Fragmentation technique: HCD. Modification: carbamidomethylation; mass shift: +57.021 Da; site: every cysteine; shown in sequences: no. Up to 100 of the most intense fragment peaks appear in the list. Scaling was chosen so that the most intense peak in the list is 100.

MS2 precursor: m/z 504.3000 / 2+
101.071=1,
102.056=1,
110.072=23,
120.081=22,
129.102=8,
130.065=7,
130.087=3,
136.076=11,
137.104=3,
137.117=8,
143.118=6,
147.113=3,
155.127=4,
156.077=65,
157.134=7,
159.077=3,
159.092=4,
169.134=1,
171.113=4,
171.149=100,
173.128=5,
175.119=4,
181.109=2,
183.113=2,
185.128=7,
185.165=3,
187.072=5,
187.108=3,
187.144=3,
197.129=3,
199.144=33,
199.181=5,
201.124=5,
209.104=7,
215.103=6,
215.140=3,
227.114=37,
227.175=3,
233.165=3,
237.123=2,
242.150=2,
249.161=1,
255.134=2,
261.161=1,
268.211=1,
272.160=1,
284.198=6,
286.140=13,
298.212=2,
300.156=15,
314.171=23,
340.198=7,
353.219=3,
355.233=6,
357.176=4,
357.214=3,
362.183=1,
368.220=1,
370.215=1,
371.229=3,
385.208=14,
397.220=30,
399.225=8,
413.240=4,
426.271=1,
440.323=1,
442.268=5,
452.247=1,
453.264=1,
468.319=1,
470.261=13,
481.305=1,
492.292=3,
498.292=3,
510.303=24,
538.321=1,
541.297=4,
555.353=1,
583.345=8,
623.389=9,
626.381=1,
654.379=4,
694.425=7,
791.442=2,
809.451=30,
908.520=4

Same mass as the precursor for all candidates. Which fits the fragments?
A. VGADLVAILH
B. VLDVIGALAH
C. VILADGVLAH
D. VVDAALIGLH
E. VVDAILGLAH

Best fit: E

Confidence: 99%
Assigned peaks: y1 156.08, y2 227.11, y3 340.20, y4 397.22, y5 510.30, y6 623.39, y7 694.43, y8 809.45, y9 908.52, b2 199.14, b3 314.17, b4 385.21, b5 498.29, y2-H2O 209.10, y8-H2O 791.44, a2 171.15, a4 357.21, int LG-CO 143.12, int AI-CO 157.13, int DA-CO 159.08, int LG 171.11, int AI 185.13, int DA 187.07, int VD-CO 187.11, int IL-CO 199.18, int VD 215.10, int IL 227.18, int GLA 242.15, int ILG 284.20, int VDA 286.14, int AIL 298.21, int DAI 300.16, int AILG 355.23, int VDAI 399.23, int DAIL 413.24, immonium H 110.07